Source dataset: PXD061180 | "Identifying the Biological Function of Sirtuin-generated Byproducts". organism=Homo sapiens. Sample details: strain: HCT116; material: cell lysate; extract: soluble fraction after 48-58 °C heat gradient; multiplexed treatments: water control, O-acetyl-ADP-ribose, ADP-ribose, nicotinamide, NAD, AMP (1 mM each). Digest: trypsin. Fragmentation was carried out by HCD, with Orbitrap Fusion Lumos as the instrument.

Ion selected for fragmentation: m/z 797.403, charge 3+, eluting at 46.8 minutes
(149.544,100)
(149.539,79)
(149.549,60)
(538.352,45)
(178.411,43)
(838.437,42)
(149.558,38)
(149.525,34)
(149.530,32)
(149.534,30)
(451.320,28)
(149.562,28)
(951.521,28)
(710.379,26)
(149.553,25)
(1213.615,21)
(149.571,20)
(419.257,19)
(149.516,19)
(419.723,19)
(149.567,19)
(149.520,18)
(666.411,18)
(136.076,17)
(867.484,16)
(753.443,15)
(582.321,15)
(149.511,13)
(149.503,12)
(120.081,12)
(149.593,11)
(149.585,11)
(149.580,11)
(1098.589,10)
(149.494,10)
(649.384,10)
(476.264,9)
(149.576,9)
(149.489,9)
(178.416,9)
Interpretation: (+304.21)-NYQQLFDYM(+15.99)NSQSK(+304.21)
Assignment confidence: firm, 99%
Monoisotopic mass: 2389.1869 Da; Intensity explained: 33%; Bonds covered: 12 of 13; Observed mass: 2389.187 Da
Peak assignments:
538.352: y2
838.437: b4
451.320: y1
951.521: b5
710.379: b3
1213.615: b7
419.257: b1
666.411: y3
136.076: immonium Y
867.484: y5
753.443: y4
582.321: b2
120.081: immonium F
1098.589: b6
649.384: y3-NH3